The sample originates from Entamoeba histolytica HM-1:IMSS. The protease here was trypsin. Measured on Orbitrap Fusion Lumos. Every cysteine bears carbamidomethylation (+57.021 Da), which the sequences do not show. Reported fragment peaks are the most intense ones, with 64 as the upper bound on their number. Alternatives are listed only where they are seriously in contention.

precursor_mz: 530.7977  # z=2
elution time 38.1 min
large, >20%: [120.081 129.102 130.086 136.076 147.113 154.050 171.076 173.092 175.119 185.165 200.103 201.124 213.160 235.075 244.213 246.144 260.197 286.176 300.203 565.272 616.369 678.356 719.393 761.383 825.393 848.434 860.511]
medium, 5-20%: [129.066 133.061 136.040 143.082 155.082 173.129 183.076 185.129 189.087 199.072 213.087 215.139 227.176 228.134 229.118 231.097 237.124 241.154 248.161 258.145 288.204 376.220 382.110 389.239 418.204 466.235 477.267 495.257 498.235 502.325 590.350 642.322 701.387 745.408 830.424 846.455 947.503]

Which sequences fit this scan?
- IVEELTQTK (prob. 99%)

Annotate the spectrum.
147.113 y1+
248.161 y2+
376.220 y3+
477.267 y4+
590.350 y5+
719.393 y6+
848.434 y7+
947.503 y8+
213.160 b2+
129.102 y1-H2O+
130.086 y1-NH3+
701.387 y6-H2O+
830.424 y7-H2O+
185.165 a2+
Probable second peptide in the scan: ESTENLELK (2+, m/z 531.77): y2+ 260.197, y3+ 389.239, y4+ 502.325, y5+ 616.369, y6+ 745.408, y7+ 846.455